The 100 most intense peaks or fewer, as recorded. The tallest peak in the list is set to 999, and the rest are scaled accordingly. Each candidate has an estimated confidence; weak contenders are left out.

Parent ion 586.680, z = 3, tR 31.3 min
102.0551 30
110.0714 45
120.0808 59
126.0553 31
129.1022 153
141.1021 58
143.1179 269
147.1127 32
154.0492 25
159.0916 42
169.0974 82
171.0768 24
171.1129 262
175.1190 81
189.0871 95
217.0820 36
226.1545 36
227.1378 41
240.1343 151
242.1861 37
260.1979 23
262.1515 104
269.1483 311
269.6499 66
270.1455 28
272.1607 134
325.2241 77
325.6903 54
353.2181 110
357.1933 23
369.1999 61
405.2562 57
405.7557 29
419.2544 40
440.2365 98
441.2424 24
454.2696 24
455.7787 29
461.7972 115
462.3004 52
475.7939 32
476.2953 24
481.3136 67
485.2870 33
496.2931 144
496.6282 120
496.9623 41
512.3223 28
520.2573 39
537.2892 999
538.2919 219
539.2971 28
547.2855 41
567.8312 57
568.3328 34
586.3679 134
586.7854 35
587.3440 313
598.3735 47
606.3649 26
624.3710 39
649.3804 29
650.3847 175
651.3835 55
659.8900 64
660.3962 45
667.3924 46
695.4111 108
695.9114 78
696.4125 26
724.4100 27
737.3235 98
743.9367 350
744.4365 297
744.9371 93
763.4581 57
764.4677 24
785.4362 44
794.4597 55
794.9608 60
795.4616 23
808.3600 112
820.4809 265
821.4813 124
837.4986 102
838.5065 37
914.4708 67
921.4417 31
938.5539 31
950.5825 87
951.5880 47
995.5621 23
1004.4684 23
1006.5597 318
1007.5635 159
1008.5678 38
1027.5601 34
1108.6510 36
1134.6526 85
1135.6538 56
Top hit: GLTPAALKWGILPAGHR
ID confidence: very high
Molecular formula: C82H132N24O19 | Bonds covered: 11 of 16 | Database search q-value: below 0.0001 | Taxon: Akkermansia muciniphila
Labelled peaks: 110.0714 [imm H], 141.1021 [PA-28 internal], 143.1179 [a(2)], 159.0916 [imm W], 169.0974 [PA internal], 171.1129 [b(2)], 175.1190 [y(1)], 240.1343 [PAA internal], 242.1861 [LK internal], 269.1483 [y(5)^2+], 269.6499 [y(5)^2+ iso1], 270.1455 [TPA internal], 272.1607 [b(3)], 325.6903 [y(6)^2+], 353.2181 [PAAL internal], 357.1933 [WGI internal], 369.1999 [y(3)], 440.2365 [y(4)], 441.2424 [y(4) iso1], 481.3136 [PAALK internal], 485.2870 [LKWG internal], 496.2931 [y(14)^3+], 496.6282 [y(14)^3+ iso1], 496.9623 [y(14)^3+ iso2], 520.2573 [y(5)-17], 537.2892 [y(5)], 538.2919 [y(5) iso1], 539.2971 [y(5) iso2], 567.8312 [y(10)^2+], 568.3328 [y(10)^2+ iso1], 606.3649 [b(7)-18], 624.3710 [b(7)], 667.3924 [PAALKW internal], 695.4111 [b(14)^2+], 695.9114 [b(14)^2+ iso1], 696.4125 [b(14)^2+ iso2], 743.9367 [y(14)^2+], 744.4365 [y(14)^2+ iso1], 744.9371 [y(14)^2+ iso2], 763.4581 [y(7)], 764.4677 [y(7) iso1], 794.4597 [y(15)^2+], 794.9608 [y(15)^2+ iso1], 795.4616 [y(15)^2+ iso2], 820.4809 [y(8)], 821.4813 [y(8) iso1], 938.5539 [b(9)], 995.5621 [b(10)], 1006.5597 [y(9)], 1007.5635 [y(9) iso1], 1008.5678 [y(9) iso2], 1108.6510 [b(11)], 1134.6526 [y(10)], 1135.6538 [y(10) iso1]
Probable co-eluting peptide: SEEQHGSEENGGIRINKFLASCGIDSR (5+, m/z 587.48): 217.0820 [b(2)], 262.1515 [y(2)], 547.2855 [y(5)], 737.3235 [y(7)], 808.3600 [y(8)], 921.4417 [y(9)]

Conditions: The biological source of the sample is Akkermansia muciniphila ATCC BAA-835. Digestion: trypsin. Which instrument and fragmentation? Orbitrap Exploris 480 and HCD.